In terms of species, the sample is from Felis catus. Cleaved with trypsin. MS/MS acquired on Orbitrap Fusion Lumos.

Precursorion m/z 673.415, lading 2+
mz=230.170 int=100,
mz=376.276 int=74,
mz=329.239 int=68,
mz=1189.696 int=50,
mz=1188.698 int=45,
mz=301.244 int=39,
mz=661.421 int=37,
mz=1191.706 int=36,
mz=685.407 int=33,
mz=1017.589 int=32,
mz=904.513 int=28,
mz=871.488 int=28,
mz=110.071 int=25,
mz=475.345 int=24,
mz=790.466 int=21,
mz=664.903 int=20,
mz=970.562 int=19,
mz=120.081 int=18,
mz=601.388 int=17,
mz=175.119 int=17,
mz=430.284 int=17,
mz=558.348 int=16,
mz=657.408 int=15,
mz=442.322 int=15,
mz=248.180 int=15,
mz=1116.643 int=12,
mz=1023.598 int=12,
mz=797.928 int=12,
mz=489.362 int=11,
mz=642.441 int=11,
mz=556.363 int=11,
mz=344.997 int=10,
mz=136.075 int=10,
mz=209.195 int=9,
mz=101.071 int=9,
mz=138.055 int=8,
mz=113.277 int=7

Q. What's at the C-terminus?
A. Lysine, K.

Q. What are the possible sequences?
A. (tmt)-VINEWVK(tmt)
Chance of being right: 99%
Next best: -

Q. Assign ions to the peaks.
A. 376.28 -> y1, 475.35 -> y2, 661.42 -> y3, 790.47 -> y4, 904.51 -> y5, 1017.59 -> y6, 329.24 -> b1, 442.32 -> b2, 556.36 -> b3, 685.41 -> b4, 871.49 -> b5, 970.56 -> b6, 301.24 -> a1, 657.41 -> a4, 664.90 -> p-NH3 2+, 230.17 -> tag ion

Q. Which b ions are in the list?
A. b1, b2, b3, b4, b5 and b6.